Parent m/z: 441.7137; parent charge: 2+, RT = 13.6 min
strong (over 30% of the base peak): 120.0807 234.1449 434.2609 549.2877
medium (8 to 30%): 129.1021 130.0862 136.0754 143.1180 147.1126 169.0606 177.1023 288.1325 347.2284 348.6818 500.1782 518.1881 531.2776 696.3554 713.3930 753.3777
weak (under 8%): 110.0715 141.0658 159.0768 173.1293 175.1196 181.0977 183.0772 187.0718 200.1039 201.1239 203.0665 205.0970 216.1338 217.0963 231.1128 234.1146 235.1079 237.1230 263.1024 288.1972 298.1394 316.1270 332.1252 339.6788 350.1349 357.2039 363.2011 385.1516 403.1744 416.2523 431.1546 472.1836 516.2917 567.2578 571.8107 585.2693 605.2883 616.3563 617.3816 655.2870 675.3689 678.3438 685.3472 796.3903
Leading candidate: EGFDSISK - 99%
Precursor mass error: -0.2 ppm
Intensity explained: 75%
Cleavages seen: 7 of 7
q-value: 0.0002
Measured neutral mass: 881.413 Da
Order taken from the database: none
Annotated peaks: 120.0807 is imm(F), 234.1449 is y2, 549.2877 is y5, 434.2609 is y4, 147.1126 is y1, 129.1021 is y1-H2O, 169.0606 is b2-H2O, 531.2776 is y5-H2O, 696.3554 is y6, 347.2284 is y3, 753.3777 is y7, 130.0862 is y1-NH3, 518.1881 is b5-H2O, 177.1023 is GF-CO internal, 348.6818 is y6^2, 263.1024 is FD internal, 216.1338 is y2-H2O, 316.1270 is b3-H2O, 431.1546 is b4-H2O, 339.6788 is y6-H2O^2, 203.0665 is DS internal, 332.1252 is FDS-H2O internal, 187.0718 is b2, 350.1349 is FDS internal, 678.3438 is y6-H2O, 201.1239 is SI internal, 416.2523 is y4-H2O, 159.0768 is a2, 235.1079 is FD-CO internal, 173.1293 is SI-CO internal, 205.0970 is GF internal

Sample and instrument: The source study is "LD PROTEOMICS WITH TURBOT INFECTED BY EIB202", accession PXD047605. Material from Scophthalmus maximus was analysed. Sample conditions: material: liver lipid droplets; time: 48 hours post-injection; treatment: PBS injection (control). enzyme=trypsin. Acquisition details: instrument Q Exactive HF, fragmentation HCD.